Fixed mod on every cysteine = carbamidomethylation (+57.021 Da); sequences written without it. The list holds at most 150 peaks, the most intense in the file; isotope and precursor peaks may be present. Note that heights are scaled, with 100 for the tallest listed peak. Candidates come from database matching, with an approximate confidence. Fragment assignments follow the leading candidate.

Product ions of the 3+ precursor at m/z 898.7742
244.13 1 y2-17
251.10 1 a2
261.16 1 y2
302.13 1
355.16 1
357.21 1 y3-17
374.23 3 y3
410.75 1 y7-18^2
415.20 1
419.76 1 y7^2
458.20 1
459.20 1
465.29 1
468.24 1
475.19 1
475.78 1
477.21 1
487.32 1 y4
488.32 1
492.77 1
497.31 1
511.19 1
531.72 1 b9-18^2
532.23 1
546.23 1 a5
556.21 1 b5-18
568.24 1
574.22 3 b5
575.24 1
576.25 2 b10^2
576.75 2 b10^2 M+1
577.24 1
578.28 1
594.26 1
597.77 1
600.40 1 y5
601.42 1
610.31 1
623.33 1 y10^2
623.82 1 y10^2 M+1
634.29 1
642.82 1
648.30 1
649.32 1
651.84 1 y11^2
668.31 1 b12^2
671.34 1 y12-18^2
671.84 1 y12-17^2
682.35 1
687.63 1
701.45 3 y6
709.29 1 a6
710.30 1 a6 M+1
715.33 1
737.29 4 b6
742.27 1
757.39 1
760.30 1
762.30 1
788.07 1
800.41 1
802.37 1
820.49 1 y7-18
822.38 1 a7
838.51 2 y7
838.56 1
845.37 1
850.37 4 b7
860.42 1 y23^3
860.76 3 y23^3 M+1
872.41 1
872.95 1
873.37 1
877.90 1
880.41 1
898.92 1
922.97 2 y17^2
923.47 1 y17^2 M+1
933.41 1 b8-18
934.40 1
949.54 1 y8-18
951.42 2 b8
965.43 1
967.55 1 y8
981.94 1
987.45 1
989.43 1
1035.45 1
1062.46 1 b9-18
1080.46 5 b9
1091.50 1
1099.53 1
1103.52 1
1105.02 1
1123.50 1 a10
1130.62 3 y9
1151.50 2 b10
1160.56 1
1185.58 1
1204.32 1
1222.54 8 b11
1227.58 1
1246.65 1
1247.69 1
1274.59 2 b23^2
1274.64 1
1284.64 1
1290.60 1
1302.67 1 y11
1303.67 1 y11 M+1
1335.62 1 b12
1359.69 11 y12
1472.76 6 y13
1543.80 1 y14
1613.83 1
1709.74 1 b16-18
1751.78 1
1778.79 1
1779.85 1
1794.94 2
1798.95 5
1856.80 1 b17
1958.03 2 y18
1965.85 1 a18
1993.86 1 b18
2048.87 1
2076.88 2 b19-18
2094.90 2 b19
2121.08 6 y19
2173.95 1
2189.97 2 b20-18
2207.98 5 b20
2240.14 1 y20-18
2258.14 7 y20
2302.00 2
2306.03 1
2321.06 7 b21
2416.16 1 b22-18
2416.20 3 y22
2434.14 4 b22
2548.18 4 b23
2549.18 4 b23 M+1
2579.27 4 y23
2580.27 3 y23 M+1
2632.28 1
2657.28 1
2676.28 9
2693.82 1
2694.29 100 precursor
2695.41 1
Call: DYGTHYITEAALGGDYEHTIILNK [very high]
Modifications: none; Precursor error: +1.3 ppm; Share of listed intensity explained: 80%; Backbone bonds with an ion: 22 of 23; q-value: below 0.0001; Observed mass: 2693.301 Da; Order not fixed by the main ion series: G3-T4

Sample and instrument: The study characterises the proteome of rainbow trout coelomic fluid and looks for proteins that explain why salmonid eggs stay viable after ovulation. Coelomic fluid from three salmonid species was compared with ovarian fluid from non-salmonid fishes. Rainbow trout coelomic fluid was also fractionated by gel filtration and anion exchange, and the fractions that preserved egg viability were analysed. The enzyme used for digestion was trypsin. Note that the instrument was timsTOF Pro.